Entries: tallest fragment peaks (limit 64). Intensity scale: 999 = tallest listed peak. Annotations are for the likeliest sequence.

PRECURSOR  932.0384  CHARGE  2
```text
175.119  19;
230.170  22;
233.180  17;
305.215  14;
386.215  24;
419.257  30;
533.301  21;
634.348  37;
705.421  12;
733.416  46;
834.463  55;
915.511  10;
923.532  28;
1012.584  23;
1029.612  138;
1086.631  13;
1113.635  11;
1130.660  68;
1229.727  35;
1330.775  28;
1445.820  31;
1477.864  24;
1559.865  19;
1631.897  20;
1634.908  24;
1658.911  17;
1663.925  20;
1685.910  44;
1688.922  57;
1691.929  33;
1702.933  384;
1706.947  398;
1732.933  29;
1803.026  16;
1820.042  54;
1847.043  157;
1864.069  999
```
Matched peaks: y1 at 175.119, y3 at 386.215, y7 at 1029.612, y8 at 1130.660, y9 at 1229.727, y10 at 1330.775, b1 at 419.257, b2 at 533.301, b3 at 634.348, b4 at 733.416, b5 at 834.463, b9 at 1477.864, y7-NH3 at 1012.584, y8-NH3 at 1113.635, a4 at 705.421, precursor-NH3++ at 923.532, tag ion at 305.215
Peptide: (+304.21)-NNTVTPGGK(+304.21)PNR [0.99]
PTMs: a TMTpro tag on the N-terminus and a TMTpro tag on K9
Formula: C67[13C]14H137N21[15N]4O24
Theoretical neutral mass: 1862.0619 Da
Precursor error: +0.2 ppm
Bond coverage: 7 of 11
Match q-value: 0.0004
Source protein: Large ribosomal subunit protein eL33 (RPL35A, A0A9F3W0L4)
Protein's organism: Python bivittatus
Neutral mass: 1862.062 Da
Order taken from the database: P6-K9, P10-N11

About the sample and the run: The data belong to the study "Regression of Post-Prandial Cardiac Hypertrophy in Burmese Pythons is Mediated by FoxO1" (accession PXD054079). The biological material was derived from Python bivittatus. Conditions of this sample: material: heart ventricle tissue; mixed: pooled feeding timepoints (TMT multiplex). The digestion used trypsin. Instrument used: Q Exactive HF-X. Fragment m/z values are singly charged equivalents where a charge could be assigned, and as recorded otherwise.